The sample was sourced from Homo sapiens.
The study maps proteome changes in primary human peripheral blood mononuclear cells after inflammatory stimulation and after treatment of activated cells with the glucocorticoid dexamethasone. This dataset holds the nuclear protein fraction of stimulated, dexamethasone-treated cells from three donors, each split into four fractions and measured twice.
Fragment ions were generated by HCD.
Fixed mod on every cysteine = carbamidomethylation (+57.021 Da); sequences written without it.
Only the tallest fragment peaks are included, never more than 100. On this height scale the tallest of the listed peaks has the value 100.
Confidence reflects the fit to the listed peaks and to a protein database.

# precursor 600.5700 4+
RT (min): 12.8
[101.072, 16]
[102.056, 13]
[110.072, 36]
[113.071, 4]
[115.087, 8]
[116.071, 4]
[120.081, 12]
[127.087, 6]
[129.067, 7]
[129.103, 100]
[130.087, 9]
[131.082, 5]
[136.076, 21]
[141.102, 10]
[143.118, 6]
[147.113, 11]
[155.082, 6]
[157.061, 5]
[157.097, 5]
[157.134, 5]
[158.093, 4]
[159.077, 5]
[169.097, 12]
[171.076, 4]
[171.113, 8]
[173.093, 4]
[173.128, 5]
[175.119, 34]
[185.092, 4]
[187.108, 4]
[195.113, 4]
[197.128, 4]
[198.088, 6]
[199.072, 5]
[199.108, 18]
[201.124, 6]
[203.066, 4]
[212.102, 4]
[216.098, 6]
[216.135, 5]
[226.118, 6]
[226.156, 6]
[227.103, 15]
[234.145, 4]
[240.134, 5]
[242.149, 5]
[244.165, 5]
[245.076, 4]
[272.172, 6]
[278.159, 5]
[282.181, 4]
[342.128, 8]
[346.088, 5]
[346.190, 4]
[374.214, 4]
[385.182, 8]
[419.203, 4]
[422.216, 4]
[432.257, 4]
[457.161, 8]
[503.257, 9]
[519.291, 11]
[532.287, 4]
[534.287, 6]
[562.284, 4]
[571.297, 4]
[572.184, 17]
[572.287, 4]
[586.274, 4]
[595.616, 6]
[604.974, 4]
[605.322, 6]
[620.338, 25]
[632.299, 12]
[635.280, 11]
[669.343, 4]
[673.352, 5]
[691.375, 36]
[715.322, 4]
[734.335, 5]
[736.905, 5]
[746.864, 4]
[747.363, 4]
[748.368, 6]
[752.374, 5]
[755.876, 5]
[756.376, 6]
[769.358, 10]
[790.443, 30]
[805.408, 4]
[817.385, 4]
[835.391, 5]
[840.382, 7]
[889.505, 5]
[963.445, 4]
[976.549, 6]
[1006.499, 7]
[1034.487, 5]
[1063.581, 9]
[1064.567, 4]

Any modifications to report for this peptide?
No modifications to list.

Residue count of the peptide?
The peptide is 22 residues long.

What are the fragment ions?
691.375 is y6 | 175.119 is y1 | 790.443 is y7 | 620.338 is y5 | 199.108 is a2 | 572.184 is b5 | 101.072 is immonium Q | 227.103 is b2 | 102.056 is immonium E | 519.291 is y4 | 1063.581 is y10 | 342.128 is b3 | 457.161 is b4 | 1006.499 is b9-H2O | 976.549 is y9 | 756.376 is b14^2+ 13C | 889.505 is y8 | 736.905 is y14^2+ | 673.352 is y6-H2O | 755.876 is b14^2+ | 346.088 is DDD internal | 346.190 is y6^2+ | 432.257 is y3 | 747.363 is b14-NH3^2+ | 158.093 is y1-NH3 | 805.408 is b15^2+ | 282.181 is PAL internal | 532.287 is y10^2+ | 746.864 is b14-H2O^2+

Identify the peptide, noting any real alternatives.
{"PEDDDVKKPALQSSVVATSKER": 0.90}

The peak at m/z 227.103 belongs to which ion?
The peak at m/z 227.103 is b2: the first 2 residues (PE), charge 1+.

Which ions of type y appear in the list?
y1, y3, y4, y5, y6, y7, y8, y9, y10 and y14.

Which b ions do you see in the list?
b2, b3, b4, b5, b14 and b15.